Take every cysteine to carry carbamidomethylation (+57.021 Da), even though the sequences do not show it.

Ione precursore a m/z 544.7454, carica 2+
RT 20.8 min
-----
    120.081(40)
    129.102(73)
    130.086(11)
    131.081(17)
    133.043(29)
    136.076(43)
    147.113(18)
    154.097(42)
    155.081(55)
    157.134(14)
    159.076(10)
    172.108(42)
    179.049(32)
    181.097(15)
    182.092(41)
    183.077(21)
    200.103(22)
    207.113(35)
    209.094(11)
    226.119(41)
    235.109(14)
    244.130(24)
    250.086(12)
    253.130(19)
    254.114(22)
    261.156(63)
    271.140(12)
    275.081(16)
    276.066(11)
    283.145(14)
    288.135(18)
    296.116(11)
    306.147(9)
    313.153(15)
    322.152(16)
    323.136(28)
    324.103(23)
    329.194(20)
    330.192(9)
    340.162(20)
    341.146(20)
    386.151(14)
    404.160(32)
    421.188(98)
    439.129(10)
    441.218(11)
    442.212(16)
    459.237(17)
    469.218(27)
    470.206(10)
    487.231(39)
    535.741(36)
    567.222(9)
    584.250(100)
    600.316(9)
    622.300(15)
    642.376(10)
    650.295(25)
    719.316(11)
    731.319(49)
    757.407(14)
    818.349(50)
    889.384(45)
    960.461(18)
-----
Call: QAASFYCNK
Match probability: 99%
Calculated monoisotopic mass: 1087.4757 Da | Precursor error: +0.5 ppm | Bonds covered: 7 of 8 | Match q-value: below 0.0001 | Source protein: 4-hydroxyphenylpyruvate dioxygenase (Hpd, P49429) | Residues: 31-39 | Order not fixed by the main ion series: Q1-A2
Peak assignments: 147.113 (y1), 261.156 (y2), 421.188 (y3), 584.250 (y4), 731.319 (y5), 818.349 (y6), 889.384 (y7), 200.103 (b2), 271.140 (b3), 129.102 (y1-H2O), 130.086 (y1-NH3), 244.130 (y2-NH3), 404.160 (y3-NH3), 567.222 (y4-NH3), 182.092 (b2-H2O), 183.077 (b2-NH3), 253.130 (b3-H2O), 254.114 (b3-NH3), 340.162 (b4-H2O), 341.146 (b4-NH3), 487.231 (b5-H2O), 650.295 (b6-H2O), 172.108 (a2), 535.741 (parent-H2O 2+), 131.081 (int AS-CO), 159.076 (int AS), 207.113 (int SF-CO), 235.109 (int SF), 275.081 (int CN), 288.135 (int ASF-H2O), 306.147 (int ASF), 324.103 (int YC), 120.081 (imm F), 133.043 (imm C(cam)), 136.076 (imm Y)

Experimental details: Origin (species): Mus musculus. The study asks how amino acids regulate ammonia removal and shows that SIRT4 removes lysine carbamylation from ornithine transcarbamylase (OTC K307) to inactivate it. These two runs are carbamyl-lysine-enriched peptide analyses of mouse liver, used to screen for carbamylated proteins. Digestion: trypsin. The instrument was Orbitrap Fusion Lumos, and the fragmentation method was HCD.